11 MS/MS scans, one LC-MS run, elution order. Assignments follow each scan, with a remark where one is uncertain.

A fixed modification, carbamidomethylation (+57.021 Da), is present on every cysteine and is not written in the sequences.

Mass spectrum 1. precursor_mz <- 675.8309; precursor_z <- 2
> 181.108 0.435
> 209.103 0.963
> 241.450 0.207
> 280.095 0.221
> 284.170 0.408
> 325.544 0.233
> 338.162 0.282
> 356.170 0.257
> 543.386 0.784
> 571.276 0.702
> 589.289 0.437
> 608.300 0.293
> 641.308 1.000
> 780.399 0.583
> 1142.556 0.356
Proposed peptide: HAFTNPVANDHK (fairly high, 90%)
Modified residues: none
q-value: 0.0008
Taxon: Aquifex aeolicus
Peak labels: b2 (209.103) | y7 (780.399) | a2 (181.108) | y2 (284.170) | y10 (1142.556) | b3-H2O (338.162) | b3 (356.170)

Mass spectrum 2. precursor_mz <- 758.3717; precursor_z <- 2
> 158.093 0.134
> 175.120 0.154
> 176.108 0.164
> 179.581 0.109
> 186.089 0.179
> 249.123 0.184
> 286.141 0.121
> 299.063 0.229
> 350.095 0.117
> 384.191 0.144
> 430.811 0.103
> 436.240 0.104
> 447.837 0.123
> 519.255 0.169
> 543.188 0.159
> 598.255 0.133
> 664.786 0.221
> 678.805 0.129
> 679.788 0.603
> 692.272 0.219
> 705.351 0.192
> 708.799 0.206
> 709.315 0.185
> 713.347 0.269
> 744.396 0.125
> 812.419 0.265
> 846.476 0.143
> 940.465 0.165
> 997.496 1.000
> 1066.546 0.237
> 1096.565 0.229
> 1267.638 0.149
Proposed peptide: FTGNVGQVNYSTTK (high, 99%)
Modified residues: none
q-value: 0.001
Taxon: Aquifex aeolicus
Peak labels: y9 (997.496) | y6 (713.347) | y7 (812.419) | y10 (1096.565) | b2 (249.123) | b5 (519.255) | y12 (1267.638) | y4 (436.240)

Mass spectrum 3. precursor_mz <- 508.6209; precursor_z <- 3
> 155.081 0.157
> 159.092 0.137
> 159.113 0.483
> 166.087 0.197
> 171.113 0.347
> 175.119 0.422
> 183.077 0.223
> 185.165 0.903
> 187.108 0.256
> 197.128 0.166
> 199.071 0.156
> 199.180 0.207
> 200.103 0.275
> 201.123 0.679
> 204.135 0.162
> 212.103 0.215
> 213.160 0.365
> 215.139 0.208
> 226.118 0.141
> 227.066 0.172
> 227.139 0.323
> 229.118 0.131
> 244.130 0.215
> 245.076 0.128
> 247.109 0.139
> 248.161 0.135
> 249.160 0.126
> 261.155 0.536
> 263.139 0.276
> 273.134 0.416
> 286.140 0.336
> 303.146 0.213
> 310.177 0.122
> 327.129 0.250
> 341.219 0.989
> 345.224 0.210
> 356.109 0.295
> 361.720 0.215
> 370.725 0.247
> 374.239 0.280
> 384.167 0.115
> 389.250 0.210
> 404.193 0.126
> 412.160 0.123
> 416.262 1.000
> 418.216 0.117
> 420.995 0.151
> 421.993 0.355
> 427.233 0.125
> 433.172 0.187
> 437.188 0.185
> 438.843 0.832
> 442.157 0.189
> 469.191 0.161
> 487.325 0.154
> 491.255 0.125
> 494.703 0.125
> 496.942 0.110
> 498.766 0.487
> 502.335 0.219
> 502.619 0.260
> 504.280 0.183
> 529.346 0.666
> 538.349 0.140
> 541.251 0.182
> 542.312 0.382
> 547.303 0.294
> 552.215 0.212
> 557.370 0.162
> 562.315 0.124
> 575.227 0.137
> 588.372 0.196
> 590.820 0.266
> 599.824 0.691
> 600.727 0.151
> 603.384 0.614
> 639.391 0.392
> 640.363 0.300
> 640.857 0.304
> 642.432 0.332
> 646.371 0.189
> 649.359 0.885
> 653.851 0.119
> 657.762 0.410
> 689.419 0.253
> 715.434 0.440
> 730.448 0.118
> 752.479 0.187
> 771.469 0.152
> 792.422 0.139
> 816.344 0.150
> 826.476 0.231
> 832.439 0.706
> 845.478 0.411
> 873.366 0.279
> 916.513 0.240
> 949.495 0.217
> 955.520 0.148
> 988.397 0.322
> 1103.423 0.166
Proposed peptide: [+27.9949]-VVVDKEHTTIIGGK (medium, 80%)
Peak labels: int IIGG (341.219) | y12^2+ (649.359) | y11^2+ (599.824) | y3 (261.155) | y10^2+ (542.312) | b2 (227.139) | y4 (374.239) | y11-H2O^2+ (590.820) | p-H2O^3+ (502.619) | y2-NH3 (187.108) | y7 (689.419) | y8 (826.476) | y3-NH3 (244.130) | y6 (588.372) | y2 (204.135) | y5 (487.325) | y9 (955.520) | b7^2+ (418.216)

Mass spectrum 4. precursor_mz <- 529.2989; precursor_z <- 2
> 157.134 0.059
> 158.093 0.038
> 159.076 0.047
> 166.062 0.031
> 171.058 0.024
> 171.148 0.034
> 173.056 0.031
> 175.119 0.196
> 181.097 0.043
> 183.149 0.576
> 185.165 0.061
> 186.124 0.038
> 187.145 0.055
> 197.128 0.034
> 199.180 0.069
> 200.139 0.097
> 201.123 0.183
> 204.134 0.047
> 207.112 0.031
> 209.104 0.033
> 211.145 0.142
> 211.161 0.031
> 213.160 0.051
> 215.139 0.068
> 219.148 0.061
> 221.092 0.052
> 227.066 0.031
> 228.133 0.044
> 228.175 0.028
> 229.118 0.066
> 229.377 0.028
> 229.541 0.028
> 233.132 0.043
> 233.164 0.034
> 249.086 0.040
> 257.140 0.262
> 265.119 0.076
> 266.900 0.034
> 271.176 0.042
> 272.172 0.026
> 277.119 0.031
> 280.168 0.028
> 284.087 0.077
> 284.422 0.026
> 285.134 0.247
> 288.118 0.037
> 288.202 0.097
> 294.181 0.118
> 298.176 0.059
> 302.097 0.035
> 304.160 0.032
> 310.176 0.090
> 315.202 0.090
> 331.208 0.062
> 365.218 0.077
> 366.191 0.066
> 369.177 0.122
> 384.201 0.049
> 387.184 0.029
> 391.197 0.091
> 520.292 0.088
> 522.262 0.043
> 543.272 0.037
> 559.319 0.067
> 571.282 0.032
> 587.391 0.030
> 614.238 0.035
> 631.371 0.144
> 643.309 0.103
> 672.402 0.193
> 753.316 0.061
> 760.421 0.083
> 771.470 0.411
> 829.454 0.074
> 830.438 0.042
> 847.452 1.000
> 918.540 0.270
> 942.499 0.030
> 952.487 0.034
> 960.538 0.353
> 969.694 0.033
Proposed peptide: PLSETLIER (high, 99%)
Modified residues: none
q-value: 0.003
Taxon: Aquifex aeolicus
Peak labels: y7 (847.452) | a2 (183.149) | y8 (960.538) | y1 (175.119) | b2 (211.145) | p-H2O^2+ (520.292) | y6 (760.421) | b3 (298.176) | y1-NH3 (158.093) | y2 (304.160) | b3-H2O (280.168)

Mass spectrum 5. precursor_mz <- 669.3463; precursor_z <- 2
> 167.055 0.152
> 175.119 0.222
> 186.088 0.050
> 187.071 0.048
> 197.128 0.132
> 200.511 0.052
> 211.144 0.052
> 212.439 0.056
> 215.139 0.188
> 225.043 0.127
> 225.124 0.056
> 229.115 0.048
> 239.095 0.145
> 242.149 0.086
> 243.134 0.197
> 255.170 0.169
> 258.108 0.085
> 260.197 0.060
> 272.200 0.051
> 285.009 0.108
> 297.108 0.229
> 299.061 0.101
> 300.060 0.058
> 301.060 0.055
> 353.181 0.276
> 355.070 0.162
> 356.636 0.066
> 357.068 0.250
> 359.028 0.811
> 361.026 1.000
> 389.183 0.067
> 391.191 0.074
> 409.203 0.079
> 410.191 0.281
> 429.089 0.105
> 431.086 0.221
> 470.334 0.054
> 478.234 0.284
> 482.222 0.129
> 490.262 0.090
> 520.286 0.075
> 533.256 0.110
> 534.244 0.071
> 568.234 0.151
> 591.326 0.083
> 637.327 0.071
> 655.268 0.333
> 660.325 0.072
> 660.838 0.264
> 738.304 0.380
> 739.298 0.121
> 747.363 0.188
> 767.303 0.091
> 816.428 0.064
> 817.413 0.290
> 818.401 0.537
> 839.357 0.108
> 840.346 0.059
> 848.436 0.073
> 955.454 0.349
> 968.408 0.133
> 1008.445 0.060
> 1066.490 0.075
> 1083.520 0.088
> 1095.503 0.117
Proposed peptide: [+27.9949]-ILQHAQEVSER (medium, 80%)
Peak labels: y7 (818.401) | y8 (955.454) | y8^2+ (478.234) | y1 (175.119) | y6 (747.363) | b2 (255.170) | y9-H2O^2+ (533.256) | y4 (490.262) | y9 (1083.520) | b5 (591.326) | y9-NH3 (1066.490) | b4 (520.286) | y3 (391.191)

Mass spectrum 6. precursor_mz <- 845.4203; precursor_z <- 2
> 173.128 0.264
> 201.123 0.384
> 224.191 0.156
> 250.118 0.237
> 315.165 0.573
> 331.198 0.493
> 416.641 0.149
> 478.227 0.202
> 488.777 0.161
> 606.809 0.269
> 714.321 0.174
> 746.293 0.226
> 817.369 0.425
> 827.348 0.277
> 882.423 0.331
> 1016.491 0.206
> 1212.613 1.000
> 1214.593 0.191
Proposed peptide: SLNYPVEVEDNVPSK (fairly high, 90%)
Modified residues: none
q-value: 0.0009
Taxon: Aquifex aeolicus
Peak labels: y11 (1212.613) | b3 (315.165) | y3 (331.198) | b2 (201.123) | y11^2+ (606.809) | a2 (173.128) | y9 (1016.491) | b4 (478.227)

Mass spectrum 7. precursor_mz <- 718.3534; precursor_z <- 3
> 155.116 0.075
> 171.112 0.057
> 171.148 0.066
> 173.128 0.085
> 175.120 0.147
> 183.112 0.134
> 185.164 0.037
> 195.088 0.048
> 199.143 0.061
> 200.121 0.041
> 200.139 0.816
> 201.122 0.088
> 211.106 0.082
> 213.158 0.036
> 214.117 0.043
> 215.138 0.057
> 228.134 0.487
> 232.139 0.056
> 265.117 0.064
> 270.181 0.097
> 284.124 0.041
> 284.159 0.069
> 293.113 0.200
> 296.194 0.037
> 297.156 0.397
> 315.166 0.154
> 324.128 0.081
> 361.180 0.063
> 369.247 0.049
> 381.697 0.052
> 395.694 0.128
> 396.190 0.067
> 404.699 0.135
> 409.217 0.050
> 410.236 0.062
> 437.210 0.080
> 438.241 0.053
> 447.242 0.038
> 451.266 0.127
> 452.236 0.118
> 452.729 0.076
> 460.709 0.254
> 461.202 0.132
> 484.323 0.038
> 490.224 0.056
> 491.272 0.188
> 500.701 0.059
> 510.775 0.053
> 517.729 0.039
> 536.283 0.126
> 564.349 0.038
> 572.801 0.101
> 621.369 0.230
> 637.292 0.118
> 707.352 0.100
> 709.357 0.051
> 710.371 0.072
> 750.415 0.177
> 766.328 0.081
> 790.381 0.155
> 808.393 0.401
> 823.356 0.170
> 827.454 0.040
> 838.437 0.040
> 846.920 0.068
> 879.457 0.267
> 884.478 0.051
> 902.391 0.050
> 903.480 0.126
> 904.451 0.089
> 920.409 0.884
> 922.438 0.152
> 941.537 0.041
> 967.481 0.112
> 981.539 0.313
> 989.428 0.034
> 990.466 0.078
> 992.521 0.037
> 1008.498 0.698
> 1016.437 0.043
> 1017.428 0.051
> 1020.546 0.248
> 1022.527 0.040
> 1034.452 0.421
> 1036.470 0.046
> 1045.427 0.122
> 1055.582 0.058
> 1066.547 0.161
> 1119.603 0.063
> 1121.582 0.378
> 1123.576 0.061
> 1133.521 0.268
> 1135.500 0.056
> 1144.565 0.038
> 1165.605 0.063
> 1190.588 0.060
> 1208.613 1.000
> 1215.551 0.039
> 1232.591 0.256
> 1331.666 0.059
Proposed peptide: GHELVGNTIVVNPGEFEEGR (fairly high, 90%)
Modified residues: none
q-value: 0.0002
Taxon: Aquifex aeolicus
Peak labels: y8 (920.409) | y9 (1034.452) | b8 (808.393) | b6^2+ (297.156) | y10 (1133.521) | y11 (1232.591) | y8^2+ (460.709) | b10 (1020.546) | y7 (823.356) | b8-H2O (790.381) | y1 (175.120) | b8^2+ (404.699) | b8-H2O^2+ (395.694) | b5 (536.283) | b9-H2O (903.480) | y5 (637.292) | b9-H2O^2+ (452.236) | b7 (707.352) | int LVG (270.181) | b9-NH3 (904.451) | y6 (766.328) | b3 (324.128) | b4 (437.210) | b9-NH3^2+ (452.729) | b8-NH3^2+ (396.190) | b11 (1119.603) | y3 (361.180) | int VVNP (410.236) | y4 (490.224) | y2 (232.139) | b10^2+ (510.775) | y9-NH3 (1017.428) | a4 (409.217) | y8-H2O (902.391) | b2 (195.088) | y9-H2O (1016.437) | int PGE (284.124) | y9^2+ (517.729) | y11-NH3 (1215.551)

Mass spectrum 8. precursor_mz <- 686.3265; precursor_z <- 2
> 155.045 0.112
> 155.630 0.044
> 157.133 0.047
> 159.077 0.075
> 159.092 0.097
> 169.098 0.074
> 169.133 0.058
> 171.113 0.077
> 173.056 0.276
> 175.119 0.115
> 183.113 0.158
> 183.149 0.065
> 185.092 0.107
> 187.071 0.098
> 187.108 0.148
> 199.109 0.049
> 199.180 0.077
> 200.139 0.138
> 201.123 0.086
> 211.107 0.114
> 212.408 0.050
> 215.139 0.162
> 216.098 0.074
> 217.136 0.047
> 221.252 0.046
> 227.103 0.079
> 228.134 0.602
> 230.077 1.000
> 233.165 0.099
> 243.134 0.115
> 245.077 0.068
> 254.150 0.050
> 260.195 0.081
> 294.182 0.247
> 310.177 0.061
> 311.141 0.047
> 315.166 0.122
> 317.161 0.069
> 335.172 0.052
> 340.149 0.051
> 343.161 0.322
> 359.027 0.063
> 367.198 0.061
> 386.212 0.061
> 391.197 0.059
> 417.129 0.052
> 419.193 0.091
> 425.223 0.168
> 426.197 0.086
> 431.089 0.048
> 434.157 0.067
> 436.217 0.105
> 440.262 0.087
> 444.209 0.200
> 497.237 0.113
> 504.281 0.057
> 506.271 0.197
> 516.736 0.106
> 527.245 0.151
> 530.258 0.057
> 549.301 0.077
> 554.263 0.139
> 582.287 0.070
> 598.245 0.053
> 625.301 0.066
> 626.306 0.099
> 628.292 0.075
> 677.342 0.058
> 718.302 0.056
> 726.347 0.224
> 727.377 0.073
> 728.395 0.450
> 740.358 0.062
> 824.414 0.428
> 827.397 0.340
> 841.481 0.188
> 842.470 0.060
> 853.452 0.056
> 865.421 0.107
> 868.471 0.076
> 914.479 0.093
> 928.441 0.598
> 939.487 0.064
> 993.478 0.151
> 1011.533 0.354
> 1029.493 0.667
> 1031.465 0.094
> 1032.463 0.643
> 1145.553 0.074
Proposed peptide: [+27.9949]-SGGLTTTTAEMFK (fairly high, 90%)
Modified residues: formylation on the N-terminus
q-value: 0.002
Taxon: Aquifex aeolicus
Peak labels: b3 (230.077) | y9 (1029.493) | int GGL (228.134) | y8 (928.441) | y7 (827.397) | b4 (343.161) | b2 (173.056) | y2 (294.182) | y6 (726.347) | b5 (444.209) | y3 (425.223) | b6-H2O (527.245) | y4 (554.263) | a4 (315.166) | b2-H2O (155.045) | b5-H2O (426.197) | b7-H2O (628.292) | y5 (625.301)

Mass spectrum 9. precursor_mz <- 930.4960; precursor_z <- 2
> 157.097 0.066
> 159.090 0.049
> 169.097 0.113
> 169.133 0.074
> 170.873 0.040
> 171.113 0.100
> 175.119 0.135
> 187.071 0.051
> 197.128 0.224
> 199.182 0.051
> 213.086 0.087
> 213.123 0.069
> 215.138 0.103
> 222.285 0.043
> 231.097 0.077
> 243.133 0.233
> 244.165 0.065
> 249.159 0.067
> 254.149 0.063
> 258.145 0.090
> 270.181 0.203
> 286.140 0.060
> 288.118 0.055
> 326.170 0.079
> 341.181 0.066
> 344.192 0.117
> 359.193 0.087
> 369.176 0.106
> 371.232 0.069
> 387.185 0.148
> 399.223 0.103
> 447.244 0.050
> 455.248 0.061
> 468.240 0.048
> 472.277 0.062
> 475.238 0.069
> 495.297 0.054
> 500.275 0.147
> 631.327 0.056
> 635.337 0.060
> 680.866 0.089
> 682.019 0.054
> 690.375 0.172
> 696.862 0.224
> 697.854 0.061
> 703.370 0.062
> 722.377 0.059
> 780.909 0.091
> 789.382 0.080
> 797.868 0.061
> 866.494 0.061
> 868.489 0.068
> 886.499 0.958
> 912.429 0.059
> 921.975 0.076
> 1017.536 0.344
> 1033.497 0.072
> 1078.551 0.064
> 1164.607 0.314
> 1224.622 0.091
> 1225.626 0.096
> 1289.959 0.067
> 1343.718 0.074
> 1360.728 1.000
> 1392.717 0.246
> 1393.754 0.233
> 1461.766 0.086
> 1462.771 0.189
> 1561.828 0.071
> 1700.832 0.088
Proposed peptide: GVIETPVFMPVGTQGTVK (fairly high, 90%)
Modified residues: none
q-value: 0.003
Taxon: Aquifex aeolicus
Peak labels: y13 (1360.728) | y9 (886.499) | y10 (1017.536) | y11 (1164.607) | int IE (243.133) | int PV (197.128) | b3 (270.181) | y7 (690.375) | b5 (500.275) | b4 (399.223) | int IE-CO (215.138) | int VGT (258.145) | y13^2+ (680.866) | int ET-H2O (213.086) | y14 (1461.766) | int ET (231.097) | p-NH3^2+ (921.975) | int PV-CO (169.133) | int PVFM (475.238) | a4 (371.232) | y9-H2O (868.489) | b2 (157.097) | int PVG (254.149) | a5 (472.277) | y14-H2O^2+ (722.377)

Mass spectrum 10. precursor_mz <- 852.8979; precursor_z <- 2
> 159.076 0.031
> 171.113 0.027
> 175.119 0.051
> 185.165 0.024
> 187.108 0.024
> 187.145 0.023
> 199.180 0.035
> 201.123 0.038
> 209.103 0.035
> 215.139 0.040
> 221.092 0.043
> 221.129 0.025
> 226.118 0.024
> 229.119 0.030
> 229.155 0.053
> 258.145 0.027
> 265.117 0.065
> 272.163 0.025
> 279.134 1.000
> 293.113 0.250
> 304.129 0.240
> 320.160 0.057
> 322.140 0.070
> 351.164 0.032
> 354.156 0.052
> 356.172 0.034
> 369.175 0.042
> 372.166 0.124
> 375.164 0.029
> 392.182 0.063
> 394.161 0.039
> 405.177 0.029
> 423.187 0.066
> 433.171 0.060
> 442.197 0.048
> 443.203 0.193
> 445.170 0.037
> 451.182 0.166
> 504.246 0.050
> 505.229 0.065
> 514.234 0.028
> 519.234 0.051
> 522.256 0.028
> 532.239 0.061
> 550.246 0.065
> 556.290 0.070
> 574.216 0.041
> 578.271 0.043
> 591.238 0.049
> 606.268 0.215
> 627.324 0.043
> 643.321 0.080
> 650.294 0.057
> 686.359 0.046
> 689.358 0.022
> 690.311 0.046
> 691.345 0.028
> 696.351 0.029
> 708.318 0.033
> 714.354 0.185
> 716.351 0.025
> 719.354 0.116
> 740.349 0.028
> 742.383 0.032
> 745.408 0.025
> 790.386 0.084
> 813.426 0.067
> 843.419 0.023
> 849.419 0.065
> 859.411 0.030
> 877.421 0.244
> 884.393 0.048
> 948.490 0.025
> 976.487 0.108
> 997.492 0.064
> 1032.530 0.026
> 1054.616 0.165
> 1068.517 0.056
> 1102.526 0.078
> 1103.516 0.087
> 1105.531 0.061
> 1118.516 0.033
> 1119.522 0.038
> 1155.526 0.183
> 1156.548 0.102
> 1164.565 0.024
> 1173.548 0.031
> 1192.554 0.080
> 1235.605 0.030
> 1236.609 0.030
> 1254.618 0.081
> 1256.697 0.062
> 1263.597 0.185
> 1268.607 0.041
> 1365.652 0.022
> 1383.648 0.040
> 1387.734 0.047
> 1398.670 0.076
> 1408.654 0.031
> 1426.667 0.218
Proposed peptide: GTYEVSAISFHAYPY (high, 99%)
Modified residues: none
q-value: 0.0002
Taxon: Aquifex aeolicus
Peak labels: y2 (279.134) | int YE (293.113) | b3-H2O (304.129) | b13 (1426.667) | int SFHA (443.203) | b12 (1263.597) | b4 (451.182) | int SFH (372.166) | y11 (1254.618) | b11 (1192.554) | a13 (1398.670) | b3 (322.140) | a4 (423.187) | b5 (550.246) | int TY (265.117) | y8 (997.492) | int YEV (392.182) | b5-H2O (532.239) | b4-H2O (433.171) | y5 (650.294) | y9 (1068.517) | int SFH-H2O (354.156) | int FHAY (519.234) | y7 (884.393) | y3 (442.197) | b7-H2O (690.311) | y10^2+ (578.271) | y12 (1383.648) | int TYE (394.161) | int IS (201.123) | int HA (209.103) | int FHA (356.172) | b7 (708.318) | b13-H2O (1408.654) | b2 (159.076) | int EV (229.119) | y11-H2O (1236.609) | a12 (1235.605) | a5 (522.256) | int VSA (258.145) | int SAI (272.163) | int VS (187.108) | a11 (1164.565) | y12-H2O (1365.652)

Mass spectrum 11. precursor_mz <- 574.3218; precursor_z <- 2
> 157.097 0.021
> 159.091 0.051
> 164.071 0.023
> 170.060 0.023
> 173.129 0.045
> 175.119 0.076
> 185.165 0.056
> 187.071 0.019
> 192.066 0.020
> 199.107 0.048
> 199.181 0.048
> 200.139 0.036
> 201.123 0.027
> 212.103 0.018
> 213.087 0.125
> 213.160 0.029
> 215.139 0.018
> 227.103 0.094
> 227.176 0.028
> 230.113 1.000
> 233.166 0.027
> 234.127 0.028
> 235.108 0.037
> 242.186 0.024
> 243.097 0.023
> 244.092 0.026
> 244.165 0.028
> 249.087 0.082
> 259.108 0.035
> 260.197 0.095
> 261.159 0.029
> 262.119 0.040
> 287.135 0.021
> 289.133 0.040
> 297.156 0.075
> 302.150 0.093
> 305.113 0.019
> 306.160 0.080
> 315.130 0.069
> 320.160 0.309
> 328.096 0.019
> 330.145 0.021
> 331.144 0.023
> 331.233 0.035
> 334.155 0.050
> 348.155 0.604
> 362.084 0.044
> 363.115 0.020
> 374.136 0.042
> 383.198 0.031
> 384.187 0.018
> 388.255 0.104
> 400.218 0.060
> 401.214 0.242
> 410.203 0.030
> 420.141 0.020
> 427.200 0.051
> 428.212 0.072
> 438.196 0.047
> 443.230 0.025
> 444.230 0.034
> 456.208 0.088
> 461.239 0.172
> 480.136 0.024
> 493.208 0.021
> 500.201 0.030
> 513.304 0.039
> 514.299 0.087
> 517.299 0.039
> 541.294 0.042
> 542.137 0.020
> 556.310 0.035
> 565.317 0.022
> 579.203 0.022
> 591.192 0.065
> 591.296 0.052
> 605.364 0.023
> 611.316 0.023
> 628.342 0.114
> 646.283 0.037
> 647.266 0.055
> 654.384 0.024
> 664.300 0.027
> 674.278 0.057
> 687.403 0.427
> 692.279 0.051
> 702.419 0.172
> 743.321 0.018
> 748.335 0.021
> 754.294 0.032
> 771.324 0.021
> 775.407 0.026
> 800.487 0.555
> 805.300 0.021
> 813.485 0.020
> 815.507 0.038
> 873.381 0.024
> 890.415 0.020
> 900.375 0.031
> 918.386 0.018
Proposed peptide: [+27.9949]-YGVLIGEGALK (fairly high, 85%)
Modified residues: formylation on the N-terminus
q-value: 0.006
Taxon: Aquifex aeolicus
Peak labels: b3 (348.155) | y8 (800.487) | y7 (687.403) | a3 (320.160) | b4 (461.239) | y4 (388.255) | y2 (260.197) | b2 (249.087) | int GEGA (315.130) | y5 (517.299) | b5-H2O (556.310) | y3 (331.233) | int GEG (244.092) | b4-H2O (443.230) | y2-H2O (242.186) | a1 (164.071) | p-H2O^2+ (565.317) | b3-H2O (330.145) | b1 (192.066)

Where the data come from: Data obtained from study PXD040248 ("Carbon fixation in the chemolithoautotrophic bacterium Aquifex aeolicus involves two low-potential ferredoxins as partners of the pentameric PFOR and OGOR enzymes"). Organism of origin: Aquifex aeolicus. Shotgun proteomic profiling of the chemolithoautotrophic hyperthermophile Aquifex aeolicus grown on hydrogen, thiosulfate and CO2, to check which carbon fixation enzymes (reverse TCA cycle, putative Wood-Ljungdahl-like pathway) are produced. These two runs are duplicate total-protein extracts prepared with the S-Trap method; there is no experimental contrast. Cleaved with trypsin. MS/MS on Q Exactive, fragmentation by HCD.